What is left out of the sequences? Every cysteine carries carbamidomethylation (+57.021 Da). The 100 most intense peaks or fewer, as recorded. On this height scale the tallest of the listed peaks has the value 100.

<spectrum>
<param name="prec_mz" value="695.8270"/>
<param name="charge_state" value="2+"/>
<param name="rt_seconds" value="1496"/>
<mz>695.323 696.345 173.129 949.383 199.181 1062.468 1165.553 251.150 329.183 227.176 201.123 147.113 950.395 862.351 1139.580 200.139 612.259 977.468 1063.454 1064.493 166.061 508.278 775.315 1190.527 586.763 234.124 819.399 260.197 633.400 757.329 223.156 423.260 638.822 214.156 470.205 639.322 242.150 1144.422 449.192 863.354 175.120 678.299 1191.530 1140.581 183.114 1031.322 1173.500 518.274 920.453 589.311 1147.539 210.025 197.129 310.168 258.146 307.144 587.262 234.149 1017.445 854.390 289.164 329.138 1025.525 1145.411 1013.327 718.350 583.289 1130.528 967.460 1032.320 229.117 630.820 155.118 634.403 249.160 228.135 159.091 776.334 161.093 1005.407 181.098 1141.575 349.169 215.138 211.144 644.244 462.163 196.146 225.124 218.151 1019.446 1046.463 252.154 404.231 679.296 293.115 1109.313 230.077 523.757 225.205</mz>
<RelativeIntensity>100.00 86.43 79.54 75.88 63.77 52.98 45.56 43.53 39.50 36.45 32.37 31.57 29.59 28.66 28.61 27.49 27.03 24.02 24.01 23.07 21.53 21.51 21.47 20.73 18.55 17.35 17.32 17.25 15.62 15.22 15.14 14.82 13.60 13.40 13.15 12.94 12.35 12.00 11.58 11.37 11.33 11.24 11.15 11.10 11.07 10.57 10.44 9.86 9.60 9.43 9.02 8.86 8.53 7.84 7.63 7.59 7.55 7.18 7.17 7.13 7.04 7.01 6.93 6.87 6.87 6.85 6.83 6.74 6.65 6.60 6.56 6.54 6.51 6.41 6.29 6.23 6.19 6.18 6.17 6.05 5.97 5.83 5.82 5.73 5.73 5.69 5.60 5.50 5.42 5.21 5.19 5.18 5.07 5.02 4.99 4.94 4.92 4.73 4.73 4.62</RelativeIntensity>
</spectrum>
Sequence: SIQLSSYYCNR
Conf.: confident
Modifications: only the fixed ones
Matched intensity: 31%
Bonds covered: 9 of 10
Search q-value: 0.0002
Order taken from the database: S1-I2
Peak identities: y1 at 175.120, y2 at 289.164, y3 at 449.192, y4 at 612.259, y5 at 775.315, y6 at 862.351, y7 at 949.383, y8 at 1062.468, y9 at 1190.527, b2 at 201.123, b3 at 329.183, y9-NH3 at 1173.500, y9-H2O++ at 586.763, b2-H2O at 183.114, a2 at 173.129, y9-H2O++ isotope at 587.262, y6 isotope at 863.354, y7 isotope at 950.395, y9 isotope at 1191.530

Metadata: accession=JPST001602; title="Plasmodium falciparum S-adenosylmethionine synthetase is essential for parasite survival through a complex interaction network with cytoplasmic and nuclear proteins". Conditions of this sample: organism: Plasmodium falciparum; strain: NF54; extract: streptavidin pull-down of biotinylated proteins; method: nanoLC-MS/MS Orbitrap Exploris 480 DDA positive mode. Proteins were digested with trypsin. Dissociation method: HCD.